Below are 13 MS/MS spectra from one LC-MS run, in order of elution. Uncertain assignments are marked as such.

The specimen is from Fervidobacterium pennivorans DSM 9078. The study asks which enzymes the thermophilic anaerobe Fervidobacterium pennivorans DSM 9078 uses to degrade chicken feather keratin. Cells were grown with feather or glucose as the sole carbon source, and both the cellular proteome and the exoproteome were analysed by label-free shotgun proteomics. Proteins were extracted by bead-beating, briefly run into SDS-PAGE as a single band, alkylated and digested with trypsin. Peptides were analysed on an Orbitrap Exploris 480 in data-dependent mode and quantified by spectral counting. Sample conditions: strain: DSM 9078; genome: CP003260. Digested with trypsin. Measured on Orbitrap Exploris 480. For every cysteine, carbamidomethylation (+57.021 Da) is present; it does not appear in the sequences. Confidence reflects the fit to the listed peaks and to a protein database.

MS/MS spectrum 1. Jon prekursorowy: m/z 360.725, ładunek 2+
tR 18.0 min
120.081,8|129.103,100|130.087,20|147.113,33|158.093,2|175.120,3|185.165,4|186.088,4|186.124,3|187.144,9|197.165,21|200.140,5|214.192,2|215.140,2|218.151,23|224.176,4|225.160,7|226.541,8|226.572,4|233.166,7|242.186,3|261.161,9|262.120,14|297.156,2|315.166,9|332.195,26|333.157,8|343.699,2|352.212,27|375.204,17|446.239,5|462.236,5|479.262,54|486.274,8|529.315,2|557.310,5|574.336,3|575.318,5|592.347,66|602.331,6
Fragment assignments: none made
Candidate peptides: not identified
Precursor neutral mass: 719.435 Da

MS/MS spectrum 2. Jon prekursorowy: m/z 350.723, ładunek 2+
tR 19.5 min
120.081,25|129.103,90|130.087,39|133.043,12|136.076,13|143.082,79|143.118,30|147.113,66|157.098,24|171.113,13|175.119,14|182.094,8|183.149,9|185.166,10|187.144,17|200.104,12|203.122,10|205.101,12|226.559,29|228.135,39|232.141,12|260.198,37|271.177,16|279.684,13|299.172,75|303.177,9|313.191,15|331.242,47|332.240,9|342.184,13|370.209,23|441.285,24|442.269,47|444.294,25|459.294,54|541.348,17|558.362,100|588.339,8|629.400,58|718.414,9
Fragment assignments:
  147.113 y1
  260.198 y2
  459.294 y4
  558.362 y5
  279.684 y5++
  629.400 y6
  143.082 b2
  370.209 b4
  129.103 y1-H2O
  130.087 y1-NH3
  441.285 y4-H2O
  442.269 y4-NH3
  143.118 int. AV-CO
  171.113 int. AV
  200.104 int. QA
  228.135 int. VQ
  299.172 int. AVQ
  313.191 int. QAL
Candidate peptides:
#1 AAVQALK - 95%
Modified residues: none | Molecular formula: C31H57N9O9 | Precursor neutral mass: 699.431 Da | Residues the ladder does not order: none

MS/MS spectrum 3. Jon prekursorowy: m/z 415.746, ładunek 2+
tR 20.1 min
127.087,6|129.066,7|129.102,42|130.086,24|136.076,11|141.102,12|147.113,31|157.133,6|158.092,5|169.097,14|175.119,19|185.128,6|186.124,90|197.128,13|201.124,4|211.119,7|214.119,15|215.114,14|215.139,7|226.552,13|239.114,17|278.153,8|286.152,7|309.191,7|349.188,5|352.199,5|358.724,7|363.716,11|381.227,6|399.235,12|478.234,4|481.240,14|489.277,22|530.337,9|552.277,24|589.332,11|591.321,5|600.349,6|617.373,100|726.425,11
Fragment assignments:
  175.119 y1
  530.337 y4
  617.373 y5
  309.191 y5++
  358.724 y6++
  214.119 b2
  158.092 y1-NH3
  600.349 y5-NH3
  186.124 a2
Candidate peptides:
#1 NVSKINR - 60%
Precursor neutral mass: 829.477 Da

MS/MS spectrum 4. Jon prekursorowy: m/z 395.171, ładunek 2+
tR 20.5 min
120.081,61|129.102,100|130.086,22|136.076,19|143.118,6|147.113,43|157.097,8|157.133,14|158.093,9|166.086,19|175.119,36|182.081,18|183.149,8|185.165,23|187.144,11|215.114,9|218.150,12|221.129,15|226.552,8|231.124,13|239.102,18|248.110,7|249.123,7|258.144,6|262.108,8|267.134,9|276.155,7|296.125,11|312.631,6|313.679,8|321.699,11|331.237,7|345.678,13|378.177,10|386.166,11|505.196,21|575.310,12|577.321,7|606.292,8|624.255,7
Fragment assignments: none made
Candidate peptides: no reliable match
Precursor neutral mass: 788.327 Da

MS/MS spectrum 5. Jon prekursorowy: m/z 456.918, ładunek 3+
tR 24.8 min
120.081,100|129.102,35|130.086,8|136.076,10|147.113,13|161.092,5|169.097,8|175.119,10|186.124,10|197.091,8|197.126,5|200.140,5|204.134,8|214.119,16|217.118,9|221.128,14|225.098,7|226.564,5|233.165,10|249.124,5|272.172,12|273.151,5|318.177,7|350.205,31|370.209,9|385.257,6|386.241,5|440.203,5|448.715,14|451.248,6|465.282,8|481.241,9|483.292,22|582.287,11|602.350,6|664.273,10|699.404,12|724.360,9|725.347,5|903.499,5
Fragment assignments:
  175.119 y1
  272.172 y2
  385.257 y3
  903.499 y7
  370.209 y6-NH3++
  451.248 precursor-NH3+++
  120.081 Imm-F
Candidate peptides:
#1 QISHFENKLPR - 40%
#2 QISHFENRLPK - 10%
Precursor neutral mass: 1367.732 Da

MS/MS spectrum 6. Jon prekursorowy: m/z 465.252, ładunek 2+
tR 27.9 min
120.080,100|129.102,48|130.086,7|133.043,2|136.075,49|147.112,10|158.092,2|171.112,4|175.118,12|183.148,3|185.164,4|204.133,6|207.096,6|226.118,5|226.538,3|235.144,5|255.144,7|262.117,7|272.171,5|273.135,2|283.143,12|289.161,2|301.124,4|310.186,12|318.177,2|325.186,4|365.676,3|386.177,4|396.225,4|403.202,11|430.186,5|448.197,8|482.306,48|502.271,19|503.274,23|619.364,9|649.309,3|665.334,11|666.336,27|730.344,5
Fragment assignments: none made
Candidate peptides: unidentified
Precursor neutral mass: 928.489 Da

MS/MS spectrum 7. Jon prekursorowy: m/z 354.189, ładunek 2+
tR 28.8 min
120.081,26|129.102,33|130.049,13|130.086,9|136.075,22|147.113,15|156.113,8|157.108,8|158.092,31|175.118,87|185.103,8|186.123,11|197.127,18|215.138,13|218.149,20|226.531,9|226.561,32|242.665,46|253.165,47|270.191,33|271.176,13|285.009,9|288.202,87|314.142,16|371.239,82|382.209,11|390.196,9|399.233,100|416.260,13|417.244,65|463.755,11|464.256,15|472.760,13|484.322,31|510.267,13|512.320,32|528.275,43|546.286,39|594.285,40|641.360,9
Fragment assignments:
  147.113 y1
  218.149 y2
  390.196 y4
  594.285 y6
  129.102 y1-H2O
  130.086 y1-NH3
  120.081 Imm-F
Candidate peptides:
#1 IGFGDAK - 85%
Modified residues: none | Molecular formula: C32H50N8O10 | Precursor neutral mass: 706.363 Da | Residues the ladder does not order: G2-F3, G4-D5

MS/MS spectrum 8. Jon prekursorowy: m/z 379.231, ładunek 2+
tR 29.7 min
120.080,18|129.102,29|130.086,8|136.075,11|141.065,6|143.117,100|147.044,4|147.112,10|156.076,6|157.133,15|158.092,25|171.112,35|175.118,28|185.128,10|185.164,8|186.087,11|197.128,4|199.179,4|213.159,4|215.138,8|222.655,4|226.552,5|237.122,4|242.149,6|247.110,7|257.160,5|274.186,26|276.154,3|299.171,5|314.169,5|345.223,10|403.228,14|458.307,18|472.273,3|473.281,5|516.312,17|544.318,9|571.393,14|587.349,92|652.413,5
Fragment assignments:
  175.118 y1
  274.186 y2
  403.228 y3
  516.312 y4
  587.349 y5
  171.112 b2
  242.149 b3
  158.092 y1-NH3
  257.160 y2-NH3
  143.117 a2
  157.133 int. AI-CO
  185.128 int. AI
  314.169 int. AIE
Candidate peptides:
#1 AVAIEVR - 85%
Modified residues: none | Molecular formula: C33H60N10O10 | Precursor neutral mass: 756.447 Da | Residues the ladder does not order: A1-V2

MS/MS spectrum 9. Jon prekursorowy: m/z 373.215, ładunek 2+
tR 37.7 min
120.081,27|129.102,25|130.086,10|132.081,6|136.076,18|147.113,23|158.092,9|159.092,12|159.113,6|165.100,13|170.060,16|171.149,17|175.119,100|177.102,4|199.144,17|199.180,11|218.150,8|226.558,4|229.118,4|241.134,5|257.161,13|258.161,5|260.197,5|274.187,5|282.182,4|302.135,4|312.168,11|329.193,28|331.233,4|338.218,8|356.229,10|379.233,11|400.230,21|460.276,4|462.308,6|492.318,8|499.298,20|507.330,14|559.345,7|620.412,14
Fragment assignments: none made
Candidate peptides: none found
Precursor neutral mass: 744.415 Da
Seems to contain ions of: KPPLAIVAPGR, charge 3, m/z 373.57; its peaks: y1 175.119, y3 329.193, y4 400.230, y5 499.298, b5 507.330, b6 620.412

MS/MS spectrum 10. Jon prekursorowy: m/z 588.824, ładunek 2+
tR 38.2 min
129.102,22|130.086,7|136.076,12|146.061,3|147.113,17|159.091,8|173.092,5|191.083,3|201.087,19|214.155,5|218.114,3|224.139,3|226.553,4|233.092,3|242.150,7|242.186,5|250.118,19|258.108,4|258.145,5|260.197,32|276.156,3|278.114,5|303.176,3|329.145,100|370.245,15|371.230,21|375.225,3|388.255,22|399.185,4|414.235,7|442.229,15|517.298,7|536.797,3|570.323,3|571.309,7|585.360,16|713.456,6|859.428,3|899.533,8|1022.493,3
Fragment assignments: none made
Candidate peptides: no confident match
Precursor neutral mass: 1175.633 Da

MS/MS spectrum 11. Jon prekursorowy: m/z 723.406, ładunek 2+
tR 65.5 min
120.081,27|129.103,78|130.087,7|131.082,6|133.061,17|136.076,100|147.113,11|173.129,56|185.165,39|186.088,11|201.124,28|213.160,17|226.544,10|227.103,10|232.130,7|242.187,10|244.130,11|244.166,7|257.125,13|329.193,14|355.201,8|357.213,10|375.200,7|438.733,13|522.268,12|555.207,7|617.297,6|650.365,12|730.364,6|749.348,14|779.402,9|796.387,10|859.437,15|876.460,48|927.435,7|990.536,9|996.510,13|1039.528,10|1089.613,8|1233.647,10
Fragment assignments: none made
Candidate peptides: unknown
Precursor neutral mass: 1444.797 Da

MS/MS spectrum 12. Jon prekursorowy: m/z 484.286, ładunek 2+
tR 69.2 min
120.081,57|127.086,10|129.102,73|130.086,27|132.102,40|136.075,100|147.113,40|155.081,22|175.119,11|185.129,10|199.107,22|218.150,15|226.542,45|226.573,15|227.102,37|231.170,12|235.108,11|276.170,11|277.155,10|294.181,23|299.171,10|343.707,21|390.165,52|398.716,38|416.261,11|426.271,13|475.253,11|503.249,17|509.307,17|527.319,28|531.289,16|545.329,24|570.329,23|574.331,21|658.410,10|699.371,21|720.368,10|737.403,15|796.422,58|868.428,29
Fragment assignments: none made
Candidate peptides: unidentified
Precursor neutral mass: 966.557 Da
Seems to contain ions of: KLTTTLPEYLFK, charge 3, m/z 485.28; its peaks: y1 147.113, y2 294.181, b5 545.329, y4 570.329, b6 658.410, y5 699.371, y6 796.422

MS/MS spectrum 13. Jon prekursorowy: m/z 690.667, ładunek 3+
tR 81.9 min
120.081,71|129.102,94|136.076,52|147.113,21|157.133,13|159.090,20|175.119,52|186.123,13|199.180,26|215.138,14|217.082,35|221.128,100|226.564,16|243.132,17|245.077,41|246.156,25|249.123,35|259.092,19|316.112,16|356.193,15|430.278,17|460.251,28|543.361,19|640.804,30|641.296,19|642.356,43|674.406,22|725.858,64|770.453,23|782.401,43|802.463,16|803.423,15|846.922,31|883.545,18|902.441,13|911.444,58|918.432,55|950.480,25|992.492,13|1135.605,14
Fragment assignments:
  175.119 y1
  640.804 y10++
  725.858 y12++
  782.401 y13++
  846.922 y14++
  911.444 y15++
  249.123 b2
  217.082 y3-NH3++
  902.441 y15-H2O++
  221.128 a2
  215.138 int. TI
  243.132 int. EL
  259.092 int. EE
  120.081 Imm-F
Candidate peptides:
#1 TFEELGLPTTIRDFCDR - 90%
Modified residues: only the fixed ones | Molecular formula: C90H140N24O30S | Precursor neutral mass: 2068.979 Da | Residues the ladder does not order: T1-F2, G6-L7, P8-D16